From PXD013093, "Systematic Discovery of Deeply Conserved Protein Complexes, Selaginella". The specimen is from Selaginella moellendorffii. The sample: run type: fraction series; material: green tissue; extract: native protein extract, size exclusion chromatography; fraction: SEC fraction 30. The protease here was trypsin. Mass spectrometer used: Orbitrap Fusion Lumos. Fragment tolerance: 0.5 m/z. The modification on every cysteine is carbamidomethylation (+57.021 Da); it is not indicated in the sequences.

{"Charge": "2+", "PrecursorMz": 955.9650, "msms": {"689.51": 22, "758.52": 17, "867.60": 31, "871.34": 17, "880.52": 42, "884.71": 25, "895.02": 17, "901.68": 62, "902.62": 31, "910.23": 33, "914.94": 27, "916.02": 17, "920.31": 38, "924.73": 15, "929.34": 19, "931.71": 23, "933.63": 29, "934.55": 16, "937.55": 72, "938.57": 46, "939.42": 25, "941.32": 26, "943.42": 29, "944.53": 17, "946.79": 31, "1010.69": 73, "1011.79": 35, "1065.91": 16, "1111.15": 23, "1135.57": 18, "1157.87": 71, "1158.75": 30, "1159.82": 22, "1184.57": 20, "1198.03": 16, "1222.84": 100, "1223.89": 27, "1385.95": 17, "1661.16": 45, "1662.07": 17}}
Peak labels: y9 at 1010.69, y11 at 1222.84, y12 at 1385.95, y14 at 1661.16, b5 at 689.51, b7 at 901.68, b7-NH3 at 884.71, a6 at 758.52, prec-H2O^2+ at 946.79, b7 isotope at 902.62, y9 isotope at 1011.79, y11 isotope at 1223.89, y14 isotope at 1662.07
Top hit: HLFQYPDGPSQATFFR
Confidence in the match: high, 90%
Molecular formula: C90H123N23O24 | Precursor error: +2.3 ppm | Share of listed intensity explained: 40% | Bond coverage: 4 of 15 | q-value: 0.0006 | Measured neutral mass: 1909.915 Da | Residues the ladder does not order: H1-L2, F3-Q4, P6-D7, G8-R16